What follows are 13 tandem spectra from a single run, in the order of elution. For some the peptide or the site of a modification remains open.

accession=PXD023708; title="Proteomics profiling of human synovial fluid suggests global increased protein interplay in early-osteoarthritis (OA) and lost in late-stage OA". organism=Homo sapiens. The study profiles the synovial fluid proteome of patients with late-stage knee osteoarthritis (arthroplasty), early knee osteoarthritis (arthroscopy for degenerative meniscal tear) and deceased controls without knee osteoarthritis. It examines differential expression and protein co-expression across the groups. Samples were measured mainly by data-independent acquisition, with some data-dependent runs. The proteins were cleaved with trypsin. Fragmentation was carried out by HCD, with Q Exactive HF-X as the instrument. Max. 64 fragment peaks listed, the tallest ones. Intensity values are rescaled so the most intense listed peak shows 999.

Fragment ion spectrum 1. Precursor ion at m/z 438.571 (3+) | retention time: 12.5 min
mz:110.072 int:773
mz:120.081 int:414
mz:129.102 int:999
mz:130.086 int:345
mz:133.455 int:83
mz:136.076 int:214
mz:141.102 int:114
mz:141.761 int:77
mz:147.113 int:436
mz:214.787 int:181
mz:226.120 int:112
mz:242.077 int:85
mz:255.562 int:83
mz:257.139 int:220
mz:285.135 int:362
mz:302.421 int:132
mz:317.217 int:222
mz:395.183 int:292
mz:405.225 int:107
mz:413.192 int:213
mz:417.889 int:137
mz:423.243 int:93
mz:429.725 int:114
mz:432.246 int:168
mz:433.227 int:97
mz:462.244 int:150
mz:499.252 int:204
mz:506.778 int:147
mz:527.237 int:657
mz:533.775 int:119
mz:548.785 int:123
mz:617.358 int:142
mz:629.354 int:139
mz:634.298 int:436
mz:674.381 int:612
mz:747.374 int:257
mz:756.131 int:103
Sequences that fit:
1. HFQNLGK(cam)DGLK (confidence 75%)
Peak assignments:
110.072: immonium H
120.081: immonium F
129.102: y1-18
130.086: y1-17
147.113: y1
257.139: a2
285.135: b2
317.217: y3
395.183: b3-18
413.192: b3
432.246: y4
433.227: b7-17^2
499.252: b8^2
506.778: y9-17^2
527.237: b4
617.358: y5
674.381: y6

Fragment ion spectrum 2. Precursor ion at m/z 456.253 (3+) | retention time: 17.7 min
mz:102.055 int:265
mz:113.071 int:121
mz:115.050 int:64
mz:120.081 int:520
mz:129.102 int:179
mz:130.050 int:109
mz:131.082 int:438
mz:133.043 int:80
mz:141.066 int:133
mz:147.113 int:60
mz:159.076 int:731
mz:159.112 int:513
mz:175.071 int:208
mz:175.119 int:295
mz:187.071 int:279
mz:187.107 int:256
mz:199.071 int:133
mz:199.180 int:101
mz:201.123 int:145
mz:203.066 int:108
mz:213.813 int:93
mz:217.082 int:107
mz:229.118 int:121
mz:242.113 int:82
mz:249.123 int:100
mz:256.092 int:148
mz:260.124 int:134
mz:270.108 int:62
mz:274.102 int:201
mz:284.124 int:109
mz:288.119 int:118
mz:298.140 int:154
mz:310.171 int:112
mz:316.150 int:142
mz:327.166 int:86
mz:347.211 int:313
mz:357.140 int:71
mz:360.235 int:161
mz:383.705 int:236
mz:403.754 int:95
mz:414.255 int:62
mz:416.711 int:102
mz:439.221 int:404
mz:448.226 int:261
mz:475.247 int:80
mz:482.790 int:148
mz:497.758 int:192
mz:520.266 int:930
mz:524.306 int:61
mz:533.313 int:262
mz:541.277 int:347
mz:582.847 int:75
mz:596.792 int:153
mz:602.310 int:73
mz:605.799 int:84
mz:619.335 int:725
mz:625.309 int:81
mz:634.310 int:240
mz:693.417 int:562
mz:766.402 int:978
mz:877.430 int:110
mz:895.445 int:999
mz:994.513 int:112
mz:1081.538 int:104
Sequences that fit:
1. DSVTGTLPK(cam)VHR (confidence 45%)
2. DSVTGTLPKVH(cam)R (confidence 25%)
The site of the modification is ambiguous.
Peak assignments (top candidate):
175.071: a2
175.119: y1
203.066: b2
284.124: b3-18
347.211: y5^2
403.754: y6^2
482.790: y8^2
524.306: y9-18^2
533.313: y9^2
582.847: y10^2
693.417: y5

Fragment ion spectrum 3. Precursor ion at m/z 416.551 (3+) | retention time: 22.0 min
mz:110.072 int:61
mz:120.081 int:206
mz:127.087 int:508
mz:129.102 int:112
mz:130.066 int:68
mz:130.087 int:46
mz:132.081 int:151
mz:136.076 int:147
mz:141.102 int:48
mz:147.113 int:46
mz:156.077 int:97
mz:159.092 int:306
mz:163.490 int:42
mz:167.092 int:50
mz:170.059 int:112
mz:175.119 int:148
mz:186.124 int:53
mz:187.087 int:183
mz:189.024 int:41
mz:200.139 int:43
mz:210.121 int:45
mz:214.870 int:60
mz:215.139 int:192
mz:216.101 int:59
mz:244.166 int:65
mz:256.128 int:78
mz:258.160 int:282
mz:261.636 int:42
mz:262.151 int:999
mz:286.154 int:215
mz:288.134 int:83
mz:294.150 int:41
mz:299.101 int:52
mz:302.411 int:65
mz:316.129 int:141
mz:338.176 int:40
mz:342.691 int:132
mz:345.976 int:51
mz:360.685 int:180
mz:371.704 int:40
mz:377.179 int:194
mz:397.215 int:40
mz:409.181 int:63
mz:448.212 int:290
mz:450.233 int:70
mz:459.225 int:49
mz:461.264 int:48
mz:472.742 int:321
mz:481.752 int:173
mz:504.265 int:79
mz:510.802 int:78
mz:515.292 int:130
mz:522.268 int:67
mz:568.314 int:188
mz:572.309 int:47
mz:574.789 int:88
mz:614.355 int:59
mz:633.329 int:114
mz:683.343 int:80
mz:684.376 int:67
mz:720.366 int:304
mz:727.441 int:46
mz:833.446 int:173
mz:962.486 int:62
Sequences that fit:
1. VWELSK(cm)ANSR (confidence 70%)
Peak assignments:
159.092: immonium W
175.119: y1
258.160: a2
262.151: y2
286.154: b2
288.134: internal WE-28
316.129: internal WE
360.685: y6^2
472.742: y8-18^2
481.752: y8^2
574.789: y9^2
633.329: y5
720.366: y6
833.446: y7
962.486: y8

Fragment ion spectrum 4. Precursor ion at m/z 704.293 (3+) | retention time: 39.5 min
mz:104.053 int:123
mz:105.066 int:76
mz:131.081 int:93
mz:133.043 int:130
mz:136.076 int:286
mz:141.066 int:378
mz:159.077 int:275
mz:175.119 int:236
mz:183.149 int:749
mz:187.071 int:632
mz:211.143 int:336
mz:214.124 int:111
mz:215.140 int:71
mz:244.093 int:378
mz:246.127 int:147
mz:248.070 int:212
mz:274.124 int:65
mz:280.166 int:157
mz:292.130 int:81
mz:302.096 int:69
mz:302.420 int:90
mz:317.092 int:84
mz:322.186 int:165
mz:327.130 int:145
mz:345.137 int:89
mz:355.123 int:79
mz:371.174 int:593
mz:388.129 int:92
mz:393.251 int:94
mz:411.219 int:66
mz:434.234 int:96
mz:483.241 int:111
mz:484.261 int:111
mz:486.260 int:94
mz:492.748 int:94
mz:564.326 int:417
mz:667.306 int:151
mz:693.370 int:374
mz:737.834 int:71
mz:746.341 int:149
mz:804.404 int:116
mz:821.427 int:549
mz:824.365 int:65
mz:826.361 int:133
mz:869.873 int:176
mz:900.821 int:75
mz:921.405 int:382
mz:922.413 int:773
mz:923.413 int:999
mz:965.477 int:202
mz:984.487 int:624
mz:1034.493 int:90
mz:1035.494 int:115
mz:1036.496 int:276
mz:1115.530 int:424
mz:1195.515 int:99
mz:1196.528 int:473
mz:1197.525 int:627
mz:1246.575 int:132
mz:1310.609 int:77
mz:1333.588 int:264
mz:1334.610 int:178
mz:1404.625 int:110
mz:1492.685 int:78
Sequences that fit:
1. ADGESC(cam)SASMMYQEGK(cam)FR (confidence 75%)
Peak assignments:
104.053: immonium M
133.043: immonium C(cam)
136.076: immonium Y
159.077: a2
175.119: y1
187.071: b2
244.093: b3
248.070: internal SC(cam)
292.130: internal YQ
302.096: internal DGE
322.186: y2
355.123: b4-18
411.219: y6^2
492.748: y7^2
564.326: y4
667.306: y10^2
693.370: y5
737.834: y12-17^2
746.341: y12^2
804.404: y6-17
821.427: y6
826.361: y13^2
869.873: y14^2
984.487: y7
1115.530: y8
1246.575: y9

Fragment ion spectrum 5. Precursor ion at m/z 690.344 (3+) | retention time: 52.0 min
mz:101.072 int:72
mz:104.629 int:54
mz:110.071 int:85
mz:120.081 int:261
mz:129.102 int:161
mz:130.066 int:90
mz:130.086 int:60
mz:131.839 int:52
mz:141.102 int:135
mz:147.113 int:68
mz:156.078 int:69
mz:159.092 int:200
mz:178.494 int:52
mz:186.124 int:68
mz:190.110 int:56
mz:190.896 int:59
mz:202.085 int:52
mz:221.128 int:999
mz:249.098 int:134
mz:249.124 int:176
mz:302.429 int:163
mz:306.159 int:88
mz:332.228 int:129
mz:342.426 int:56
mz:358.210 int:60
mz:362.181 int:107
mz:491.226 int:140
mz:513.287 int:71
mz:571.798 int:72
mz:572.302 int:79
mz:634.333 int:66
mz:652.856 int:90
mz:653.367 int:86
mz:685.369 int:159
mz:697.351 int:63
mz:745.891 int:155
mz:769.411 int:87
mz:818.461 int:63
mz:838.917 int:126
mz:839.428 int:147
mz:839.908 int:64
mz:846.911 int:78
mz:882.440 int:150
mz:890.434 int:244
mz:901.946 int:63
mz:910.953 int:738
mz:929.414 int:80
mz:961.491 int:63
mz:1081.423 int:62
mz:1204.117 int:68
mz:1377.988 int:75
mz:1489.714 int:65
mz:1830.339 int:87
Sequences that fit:
1. TFGSGEADC(cam)GLRPLFEK(cam)K (confidence 40%)
Peak assignments:
120.081: immonium F
129.102: y1-18
130.086: y1-17
147.113: y1
221.128: a2
249.124: b2
332.228: y2
358.210: internal PLF
652.856: y10^2
745.891: y12^2
818.461: y6
838.917: y14^2
882.440: y15^2
901.946: y16-18^2
910.953: y16^2

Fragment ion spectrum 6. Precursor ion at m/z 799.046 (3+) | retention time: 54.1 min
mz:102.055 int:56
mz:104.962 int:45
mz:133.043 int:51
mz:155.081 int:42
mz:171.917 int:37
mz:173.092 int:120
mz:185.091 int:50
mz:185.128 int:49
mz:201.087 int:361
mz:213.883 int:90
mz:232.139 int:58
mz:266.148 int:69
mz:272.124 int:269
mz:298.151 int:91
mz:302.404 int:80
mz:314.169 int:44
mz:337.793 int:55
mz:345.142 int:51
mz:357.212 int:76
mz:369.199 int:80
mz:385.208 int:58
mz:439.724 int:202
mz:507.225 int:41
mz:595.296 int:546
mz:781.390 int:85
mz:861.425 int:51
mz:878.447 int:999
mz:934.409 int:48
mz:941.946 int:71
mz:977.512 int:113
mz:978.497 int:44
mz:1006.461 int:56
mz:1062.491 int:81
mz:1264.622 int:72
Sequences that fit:
1. AEALESQELC(cam)GTEVPSVPEHGR (confidence 90%)
Modifications: carbamidomethylation on C10
Formula: C99H159N29O38S
Monoisotopic mass: 2394.1122 Da
Intensity explained: 84%
Bonds covered: 10 of 21
From protein: Alpha-2-macroglobulin (A2M, P01023)
Peak assignments:
102.055: immonium E
133.043: immonium C(cam)
173.092: a2
185.091: internal PS
185.128: internal AL
201.087: b2
232.139: y2
272.124: b3
298.151: y5^2
314.169: internal EAL
345.142: internal ESQ
357.212: a4
369.199: y3
385.208: b4
439.724: y8^2
595.296: y5
781.390: y7
861.425: y8-17
878.447: y8
977.512: y9
1062.491: y19^2
1264.622: y12

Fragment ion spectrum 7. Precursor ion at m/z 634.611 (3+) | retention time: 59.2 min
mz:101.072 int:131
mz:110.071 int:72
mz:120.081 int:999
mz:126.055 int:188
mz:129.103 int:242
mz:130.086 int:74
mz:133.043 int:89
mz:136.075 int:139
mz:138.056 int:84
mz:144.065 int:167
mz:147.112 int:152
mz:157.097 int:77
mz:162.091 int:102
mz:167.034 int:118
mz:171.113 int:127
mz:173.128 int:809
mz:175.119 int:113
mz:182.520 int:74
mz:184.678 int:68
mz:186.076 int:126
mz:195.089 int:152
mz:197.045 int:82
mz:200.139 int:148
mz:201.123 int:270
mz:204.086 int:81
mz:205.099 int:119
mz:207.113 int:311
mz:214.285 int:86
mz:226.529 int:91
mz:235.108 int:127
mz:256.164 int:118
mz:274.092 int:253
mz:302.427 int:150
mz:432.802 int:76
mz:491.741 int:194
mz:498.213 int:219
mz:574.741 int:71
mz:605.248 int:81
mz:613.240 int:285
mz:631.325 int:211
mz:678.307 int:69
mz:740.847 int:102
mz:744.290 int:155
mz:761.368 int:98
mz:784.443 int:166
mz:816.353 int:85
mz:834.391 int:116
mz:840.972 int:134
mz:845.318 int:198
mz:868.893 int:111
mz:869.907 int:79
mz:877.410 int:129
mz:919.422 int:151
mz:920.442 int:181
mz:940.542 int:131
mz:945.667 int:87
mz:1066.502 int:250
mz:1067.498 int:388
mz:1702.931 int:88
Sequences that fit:
1. TPENYPNAGLTMN(deam)YC(cam)R (confidence 90%)
Modifications: deamidation on N13 and carbamidomethylation on C15
Formula: C80H120N22O28S2
Monoisotopic mass: 1900.8084 Da
Intensity explained: 11%
Bonds covered: 4 of 15
From protein: Plasminogen (PLG, P00747)
Peak assignments:
133.043: immonium C(cam)
136.075: immonium Y
171.113: a2
175.119: y1
498.213: y3
613.240: y4
816.353: b7

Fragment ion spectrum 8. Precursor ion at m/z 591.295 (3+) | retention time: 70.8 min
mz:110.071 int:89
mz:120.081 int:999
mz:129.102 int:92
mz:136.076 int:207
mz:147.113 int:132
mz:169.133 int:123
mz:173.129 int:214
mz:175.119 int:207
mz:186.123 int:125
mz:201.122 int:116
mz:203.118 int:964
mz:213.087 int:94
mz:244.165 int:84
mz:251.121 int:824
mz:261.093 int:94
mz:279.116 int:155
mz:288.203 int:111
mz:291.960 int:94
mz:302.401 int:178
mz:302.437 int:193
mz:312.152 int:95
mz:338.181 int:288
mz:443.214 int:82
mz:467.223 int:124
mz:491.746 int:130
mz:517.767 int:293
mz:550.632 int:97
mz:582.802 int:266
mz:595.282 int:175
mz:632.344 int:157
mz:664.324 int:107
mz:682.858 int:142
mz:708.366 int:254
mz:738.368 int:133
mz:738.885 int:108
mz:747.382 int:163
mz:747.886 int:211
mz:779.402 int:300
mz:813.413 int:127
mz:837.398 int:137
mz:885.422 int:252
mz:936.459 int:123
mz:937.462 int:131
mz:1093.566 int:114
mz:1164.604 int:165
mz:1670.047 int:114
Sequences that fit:
1. FMETVAEK(cam)ALQEYR (confidence 70%)
2. FMETVAE(cam)KALQEYR (confidence 5%)
The site of the modification is ambiguous.
Peak assignments (top candidate):
120.081: immonium F
136.076: immonium Y
173.129: internal TV-28
175.119: y1
201.122: internal TV
251.121: a2
279.116: b2
338.181: y2
467.223: y3
582.802: y9^2
595.282: y4
632.344: y10^2
682.858: y11^2
708.366: y5
747.382: y12^2
747.886: y12^2 iso1
779.402: y6
1093.566: y8
1164.604: y9

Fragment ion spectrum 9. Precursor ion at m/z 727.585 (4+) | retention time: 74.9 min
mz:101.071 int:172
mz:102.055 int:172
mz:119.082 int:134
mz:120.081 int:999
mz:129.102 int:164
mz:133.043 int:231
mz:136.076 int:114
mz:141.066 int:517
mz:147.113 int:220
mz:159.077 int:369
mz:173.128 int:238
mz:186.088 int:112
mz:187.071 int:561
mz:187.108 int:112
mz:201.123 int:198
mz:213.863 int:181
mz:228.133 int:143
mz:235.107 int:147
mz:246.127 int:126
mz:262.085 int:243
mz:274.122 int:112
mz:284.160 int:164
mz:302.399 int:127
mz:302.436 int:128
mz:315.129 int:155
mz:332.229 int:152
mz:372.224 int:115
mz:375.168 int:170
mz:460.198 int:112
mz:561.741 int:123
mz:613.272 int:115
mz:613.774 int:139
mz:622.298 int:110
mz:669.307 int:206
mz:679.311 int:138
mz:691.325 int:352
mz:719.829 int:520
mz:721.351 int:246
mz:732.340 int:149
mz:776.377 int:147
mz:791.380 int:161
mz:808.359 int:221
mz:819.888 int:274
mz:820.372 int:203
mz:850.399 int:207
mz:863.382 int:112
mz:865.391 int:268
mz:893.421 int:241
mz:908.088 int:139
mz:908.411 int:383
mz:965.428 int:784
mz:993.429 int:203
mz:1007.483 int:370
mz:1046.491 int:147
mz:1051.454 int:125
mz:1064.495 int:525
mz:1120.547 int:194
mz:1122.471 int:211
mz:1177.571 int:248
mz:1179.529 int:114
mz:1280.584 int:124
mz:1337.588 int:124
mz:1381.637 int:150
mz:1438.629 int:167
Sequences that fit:
1. ADVQAHGEGQEFSITC(cam)LVDEEEMK(cam)K (confidence 85%)
Modifications: carbamidomethylation on C16 and carbamidomethylation on K24
Formula: C121H191N33O46S2
Monoisotopic mass: 2906.3062 Da
Intensity explained: 68%
Bonds covered: 18 of 24
From protein: Inter-alpha-trypsin inhibitor heavy chain H1 (ITIH1, P19827)
Peak assignments:
101.071: immonium Q
102.055: immonium E
120.081: immonium F
129.102: y1-18
133.043: immonium C(cam)
147.113: y1
159.077: a2
173.128: internal SI-28
186.088: internal GQ
187.071: b2
201.123: internal SI
228.133: internal VQ
235.107: internal FS
246.127: internal C(cam)L-28
262.085: internal TC(cam)
274.122: internal C(cam)L
315.129: internal EGQ
332.229: y2
375.168: internal ITC(cam)
561.741: b11^2
622.298: b6
669.307: y10^2
679.311: b7
719.829: y11^2
721.351: y5
776.377: y12^2
808.359: b8
819.888: y13^2
850.399: y6
865.391: b9
893.421: y14^2
965.428: y7
993.429: b10
1046.491: y8-18
1064.495: y8
1122.471: b11
1177.571: y9
1337.588: y10
1438.629: y11

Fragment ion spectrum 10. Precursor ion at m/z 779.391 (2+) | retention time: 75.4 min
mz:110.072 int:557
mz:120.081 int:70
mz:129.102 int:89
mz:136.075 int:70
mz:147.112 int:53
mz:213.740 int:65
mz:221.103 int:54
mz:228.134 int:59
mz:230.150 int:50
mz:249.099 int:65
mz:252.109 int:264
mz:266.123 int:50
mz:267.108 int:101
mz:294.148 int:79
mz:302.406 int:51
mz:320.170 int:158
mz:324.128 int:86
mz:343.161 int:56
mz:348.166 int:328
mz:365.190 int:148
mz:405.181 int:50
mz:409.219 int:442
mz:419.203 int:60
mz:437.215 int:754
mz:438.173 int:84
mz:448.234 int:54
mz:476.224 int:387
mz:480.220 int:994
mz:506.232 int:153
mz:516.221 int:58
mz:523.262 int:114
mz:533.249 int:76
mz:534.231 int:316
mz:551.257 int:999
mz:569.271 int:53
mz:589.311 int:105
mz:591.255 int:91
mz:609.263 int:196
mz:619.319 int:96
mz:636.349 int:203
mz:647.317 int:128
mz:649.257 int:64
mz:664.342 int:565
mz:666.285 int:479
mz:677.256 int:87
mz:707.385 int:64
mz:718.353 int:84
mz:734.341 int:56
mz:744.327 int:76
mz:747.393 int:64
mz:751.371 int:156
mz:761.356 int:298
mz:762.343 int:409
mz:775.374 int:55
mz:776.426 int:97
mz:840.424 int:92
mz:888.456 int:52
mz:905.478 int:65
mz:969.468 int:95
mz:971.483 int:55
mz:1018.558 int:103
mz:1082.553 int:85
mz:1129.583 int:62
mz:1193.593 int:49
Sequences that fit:
1. LNHQ(-nh3)LEGLTFQM(ox)K (confidence 90%)
Modifications: ammonia loss on Q4 and oxidation on M12
Formula: C69H108N18O21S
Monoisotopic mass: 1556.7657 Da
Intensity explained: 26%
Bonds covered: 10 of 12
From protein: Apolipoprotein A-IV (APOA4, P06727)
Peak assignments:
110.072: immonium H
120.081: immonium F
129.102: y1-18
147.112: y1
228.134: b2
230.150: y2-64
294.148: y2
348.166: b3-17
365.190: b3
405.181: y3-17
476.224: b4
569.271: y4
589.311: b5
718.353: b6
747.393: prec-64^2
775.374: b7
776.426: y7-64
840.424: y7
888.456: b8
969.468: y8
971.483: b9-18
1018.558: y9-64
1082.553: y9
1129.583: y10-64
1193.593: y10

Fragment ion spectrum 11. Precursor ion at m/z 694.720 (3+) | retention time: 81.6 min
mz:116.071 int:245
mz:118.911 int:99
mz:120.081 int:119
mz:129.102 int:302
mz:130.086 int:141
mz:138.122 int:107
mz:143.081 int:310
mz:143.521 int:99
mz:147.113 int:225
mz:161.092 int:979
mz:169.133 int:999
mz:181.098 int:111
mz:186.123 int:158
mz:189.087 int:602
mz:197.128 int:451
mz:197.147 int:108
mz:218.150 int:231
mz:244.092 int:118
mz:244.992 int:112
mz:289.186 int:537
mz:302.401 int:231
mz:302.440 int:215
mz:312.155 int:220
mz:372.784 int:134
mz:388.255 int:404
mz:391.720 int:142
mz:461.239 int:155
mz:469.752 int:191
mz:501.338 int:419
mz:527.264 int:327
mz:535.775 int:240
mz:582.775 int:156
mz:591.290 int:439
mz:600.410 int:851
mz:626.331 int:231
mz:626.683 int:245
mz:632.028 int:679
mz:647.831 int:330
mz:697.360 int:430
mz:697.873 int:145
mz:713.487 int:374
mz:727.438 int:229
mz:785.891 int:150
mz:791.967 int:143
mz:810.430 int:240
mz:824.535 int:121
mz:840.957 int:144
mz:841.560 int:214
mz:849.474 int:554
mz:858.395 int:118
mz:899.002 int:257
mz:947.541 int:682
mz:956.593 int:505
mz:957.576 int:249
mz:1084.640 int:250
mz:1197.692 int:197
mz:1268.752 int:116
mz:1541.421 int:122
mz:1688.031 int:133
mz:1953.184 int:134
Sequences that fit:
1. TSPVDEK(cam)ALQDQLVLVAAK (confidence 85%)
Modifications: carbamidomethylation on K7
Formula: C91H156N24O31
Monoisotopic mass: 2081.1368 Da
Intensity explained: 64%
Bonds covered: 16 of 18
From protein: Angiotensinogen (AGT, P01019)
Peak assignments:
129.102: y1-18
130.086: y1-17
143.081: internal AA
147.113: y1
161.092: a2
169.133: internal PV-28
189.087: b2
197.128: internal PV
218.150: y2
244.092: internal QD
289.186: y3
312.155: internal PVD
388.255: y4
501.338: y5
600.410: y6
632.028: y17^3
713.487: y7
727.438: y13^2
791.967: y14^2
824.535: y8-17
840.957: y15-17^2
841.560: y8
849.474: y15^2
899.002: y16^2
947.541: y17^2
956.593: y9
1084.640: y10
1268.752: y12

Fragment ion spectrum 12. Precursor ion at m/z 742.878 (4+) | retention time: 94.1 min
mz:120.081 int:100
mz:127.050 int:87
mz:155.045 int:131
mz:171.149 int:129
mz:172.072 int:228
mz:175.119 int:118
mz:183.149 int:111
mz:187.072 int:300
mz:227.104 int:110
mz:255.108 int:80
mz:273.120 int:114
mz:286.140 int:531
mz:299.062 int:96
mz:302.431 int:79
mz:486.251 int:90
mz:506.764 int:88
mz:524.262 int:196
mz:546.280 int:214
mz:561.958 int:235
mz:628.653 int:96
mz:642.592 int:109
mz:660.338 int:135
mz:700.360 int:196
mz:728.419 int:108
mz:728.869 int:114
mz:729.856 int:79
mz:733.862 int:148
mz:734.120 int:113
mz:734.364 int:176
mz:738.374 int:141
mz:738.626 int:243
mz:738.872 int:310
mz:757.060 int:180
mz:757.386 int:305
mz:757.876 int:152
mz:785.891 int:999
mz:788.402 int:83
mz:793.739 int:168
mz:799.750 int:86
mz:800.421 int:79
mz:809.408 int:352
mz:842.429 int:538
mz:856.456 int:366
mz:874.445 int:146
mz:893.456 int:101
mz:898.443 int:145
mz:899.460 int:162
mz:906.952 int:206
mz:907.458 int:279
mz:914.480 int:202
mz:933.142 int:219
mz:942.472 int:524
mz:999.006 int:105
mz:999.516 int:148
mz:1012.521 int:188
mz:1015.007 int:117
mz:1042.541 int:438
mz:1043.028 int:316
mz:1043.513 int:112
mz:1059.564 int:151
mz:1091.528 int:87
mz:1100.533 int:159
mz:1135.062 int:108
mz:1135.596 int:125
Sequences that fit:
1. GNTEGLQK(cam)SLAELGGHLDQQVEEFRR (confidence 65%)
2. GNTE(cam)GLQKSLAELGGHLDQQVEEFRR (confidence 5%)
The site of the modification is ambiguous.
Peak assignments (top candidate):
120.081: immonium F
155.045: b2-17
172.072: b2
175.119: y1
187.072: internal EG
255.108: b3-18
273.120: b3
486.251: y11^3
524.262: y13^3
546.280: y8^2
561.958: y14^3
628.653: y16^3
660.338: y10^2
728.869: y11^2
738.374: prec-18^4
738.626: prec-17^4
738.872: prec-17^4 iso1
757.060: y19^3
757.386: y12^2
785.891: y13^2
799.750: y20^3
842.429: y14^2
856.456: y22^3
898.443: y15-17^2
899.460: y23^3
906.952: y15^2
907.458: y15^2 iso1
933.142: y24^3
942.472: y16^2
999.006: y17^2
999.516: y17^2 iso1
1042.541: y18^2

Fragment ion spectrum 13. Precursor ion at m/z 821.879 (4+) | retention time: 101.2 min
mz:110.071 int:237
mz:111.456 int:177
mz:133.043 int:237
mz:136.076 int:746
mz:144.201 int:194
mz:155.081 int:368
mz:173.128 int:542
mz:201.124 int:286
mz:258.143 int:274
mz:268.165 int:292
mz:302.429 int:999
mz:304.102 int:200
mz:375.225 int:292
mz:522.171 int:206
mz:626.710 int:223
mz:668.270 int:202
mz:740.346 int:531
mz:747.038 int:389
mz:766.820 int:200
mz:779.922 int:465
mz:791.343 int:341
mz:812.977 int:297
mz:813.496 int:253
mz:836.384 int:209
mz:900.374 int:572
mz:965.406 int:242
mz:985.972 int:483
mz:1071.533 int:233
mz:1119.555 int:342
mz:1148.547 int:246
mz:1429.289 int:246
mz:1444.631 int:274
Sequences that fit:
1. SLGPN(deam)SC(cam)SAN(deam)GPGLYLIHGPNLYC(cam)YSDVEK (confidence 70%)
Peak assignments:
110.071: immonium H
133.043: immonium C(cam)
136.076: immonium Y
155.081: internal GP
173.128: a2
201.124: b2
258.143: b3
268.165: internal LGP
375.225: y3
740.346: y6
791.343: y13^2
900.374: y7
985.972: y16^2
1119.555: y19^2
1444.631: y12